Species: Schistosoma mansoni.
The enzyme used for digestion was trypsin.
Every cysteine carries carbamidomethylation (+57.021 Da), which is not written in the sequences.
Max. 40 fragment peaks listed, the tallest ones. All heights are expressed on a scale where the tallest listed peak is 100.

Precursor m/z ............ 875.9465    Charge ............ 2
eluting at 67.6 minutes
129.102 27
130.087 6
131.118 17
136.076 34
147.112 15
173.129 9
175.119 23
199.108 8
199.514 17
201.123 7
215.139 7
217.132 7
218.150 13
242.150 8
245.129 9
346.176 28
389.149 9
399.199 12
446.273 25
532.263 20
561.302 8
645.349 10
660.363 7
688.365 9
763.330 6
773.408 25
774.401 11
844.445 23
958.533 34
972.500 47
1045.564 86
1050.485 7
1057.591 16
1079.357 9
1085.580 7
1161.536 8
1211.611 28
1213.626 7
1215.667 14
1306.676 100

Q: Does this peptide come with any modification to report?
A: No modification to report.

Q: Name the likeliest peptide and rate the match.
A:
#1 LCDFGISGQLVDSIAR 99%

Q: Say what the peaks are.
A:
mz,ion
1045.564,y10
958.533,y9
446.273,y4
175.119,y1
1215.667,y12
389.149,b3
561.302,y5
660.363,y6
Looks chimeric with: NRFNLQAQLTSLQM[+15.9949]DYDNLQAK [z=3] - y1 147.112, y2 218.150, b4 532.263, b5 645.349, y6 688.365, b6 773.408, b7 844.445, b8 972.500, b9 1085.580